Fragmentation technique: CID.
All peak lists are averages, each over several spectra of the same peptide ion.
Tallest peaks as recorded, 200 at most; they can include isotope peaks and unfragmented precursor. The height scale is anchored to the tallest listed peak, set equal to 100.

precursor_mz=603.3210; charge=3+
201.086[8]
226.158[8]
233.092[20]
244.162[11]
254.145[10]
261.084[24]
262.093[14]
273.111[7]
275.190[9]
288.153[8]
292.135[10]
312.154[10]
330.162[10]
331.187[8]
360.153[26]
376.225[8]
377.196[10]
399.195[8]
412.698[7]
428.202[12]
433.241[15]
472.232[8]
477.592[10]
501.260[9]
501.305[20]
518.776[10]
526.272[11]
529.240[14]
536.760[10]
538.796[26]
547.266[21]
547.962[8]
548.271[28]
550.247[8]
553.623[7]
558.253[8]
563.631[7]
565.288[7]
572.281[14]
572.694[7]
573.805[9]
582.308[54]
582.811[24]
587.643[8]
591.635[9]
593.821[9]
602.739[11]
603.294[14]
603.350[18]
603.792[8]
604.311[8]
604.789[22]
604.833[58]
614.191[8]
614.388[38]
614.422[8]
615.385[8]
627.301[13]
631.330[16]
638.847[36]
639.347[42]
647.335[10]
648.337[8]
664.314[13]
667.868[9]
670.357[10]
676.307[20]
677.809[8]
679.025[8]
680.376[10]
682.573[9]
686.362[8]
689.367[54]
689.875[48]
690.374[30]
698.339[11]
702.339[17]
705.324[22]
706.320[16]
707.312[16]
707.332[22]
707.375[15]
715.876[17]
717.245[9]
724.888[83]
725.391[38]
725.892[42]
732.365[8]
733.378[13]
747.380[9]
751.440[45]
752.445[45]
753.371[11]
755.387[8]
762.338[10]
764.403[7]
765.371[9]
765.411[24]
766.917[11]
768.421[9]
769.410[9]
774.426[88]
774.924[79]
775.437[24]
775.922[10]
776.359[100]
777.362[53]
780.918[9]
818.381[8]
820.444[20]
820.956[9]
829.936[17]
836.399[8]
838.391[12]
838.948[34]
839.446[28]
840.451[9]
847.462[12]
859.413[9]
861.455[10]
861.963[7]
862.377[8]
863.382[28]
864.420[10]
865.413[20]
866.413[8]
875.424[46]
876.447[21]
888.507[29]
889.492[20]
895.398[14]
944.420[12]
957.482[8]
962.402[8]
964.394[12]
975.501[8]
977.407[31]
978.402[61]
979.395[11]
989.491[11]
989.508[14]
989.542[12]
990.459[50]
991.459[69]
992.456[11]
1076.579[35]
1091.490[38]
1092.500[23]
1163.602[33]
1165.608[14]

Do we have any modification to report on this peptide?
No, there is none to report.

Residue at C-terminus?
Arginine, R.

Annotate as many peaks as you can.
233.09 -> a2, 261.08 -> b2, 288.15 -> int(ISS), 360.15 -> b3, 376.23 -> y6^2, 501.31 -> y4, 529.24 -> b10^2, 538.80 -> y9^2, 573.81 -> y10-NH3^2, 582.31 -> y10^2, 582.81 -> y10^2 M+1, 614.39 -> y5, 615.39 -> y5 M+1, 627.30 -> b6-H2O, 638.85 -> y11^2, 639.35 -> y11^2 M+1, 680.38 -> y12-H2O^2, 689.37 -> y12^2, 689.88 -> y12^2 M+1, 690.37 -> y12^2 M+2, 702.34 -> b13-H2O^2, 715.88 -> y13-H2O^2, 724.89 -> y13^2, 725.39 -> y13^2 M+1, 725.89 -> y13^2 M+2, 751.44 -> y6, 765.41 -> y14-H2O^2, 774.43 -> y14^2, 774.92 -> y14^2 M+1, 775.44 -> y14^2 M+2, 829.94 -> y15-H2O^2, 838.95 -> y15^2, 839.45 -> y15^2 M+1, 888.51 -> y7, 989.54 -> y8, 1076.58 -> y9, 1163.60 -> y10

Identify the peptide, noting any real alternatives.
MEVATISSTHHLNLVR
Estimated confidence: 99%

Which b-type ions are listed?
b2, b3 and b10.

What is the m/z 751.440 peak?
m/z 751.440 is identified as y6, representing the last 6 residues (HLNLVR), charge 1+.

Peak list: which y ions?
y4, y5, y6, y7, y8, y9, y10, y11, y12, y13, y14 and y15.